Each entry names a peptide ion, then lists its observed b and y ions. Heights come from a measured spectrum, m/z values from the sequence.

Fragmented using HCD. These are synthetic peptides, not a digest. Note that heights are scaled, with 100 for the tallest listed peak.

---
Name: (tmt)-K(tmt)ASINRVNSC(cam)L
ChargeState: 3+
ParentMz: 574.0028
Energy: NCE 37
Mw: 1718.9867
mzs: [132.102, 292.133, 294.218, 329.736, 373.252, 379.165, 429.794, 486.816, 564.866, 587.428, 614.401, 671.422, 714.938, 794.953, 862.420, 975.504, 1062.536, 1133.573]
intensities: [51, 83, 77, 60, 100, 17, 71, 63, 23, 14, 20, 29, 31, 14, 40, 20, 26, 54]
assignment: ["y1+", "y2+", "b1++", "b2++", "b3++", "y3+", "b4++", "b5++", "b6++", "b1+", "b7++", "b8++", "b9++", "b10++", "y7+", "y8+", "y9+", "y10+"]

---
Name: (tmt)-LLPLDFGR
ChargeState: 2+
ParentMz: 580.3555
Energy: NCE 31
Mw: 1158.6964
mzs: [175.119, 232.140, 343.254, 379.209, 456.338, 494.236, 553.391, 666.475, 704.373, 781.502, 817.457, 928.570, 985.592]
intensities: [5, 1, 17, 100, 30, 10, 1, 10, 13, 66, 8, 4, 3]
assignment: ["y1+", "y2+", "b1+", "y3+", "b2+", "y4+", "b3+", "b4+", "y6+", "b5+", "y7+", "b6+", "b7+"]

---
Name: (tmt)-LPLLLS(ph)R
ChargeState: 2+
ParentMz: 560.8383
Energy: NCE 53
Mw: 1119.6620
mzs: [175.119, 343.254, 440.307, 553.391, 666.475]
intensities: [16, 100, 27, 30, 3]
assignment: ["y1+", "b1+", "b2+", "b3+", "b4+"]

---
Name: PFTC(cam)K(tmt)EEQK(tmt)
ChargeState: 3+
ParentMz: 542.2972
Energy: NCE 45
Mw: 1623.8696
mzs: [245.128, 376.276, 504.334, 560.342, 633.377, 640.358, 690.881, 762.419, 764.416]
intensities: [47, 100, 48, 19, 37, 18, 21, 26, 8]
assignment: ["b2+", "y1+", "y2+", "y5++", "y3+", "y6++", "y7++", "y4+", "y8++"]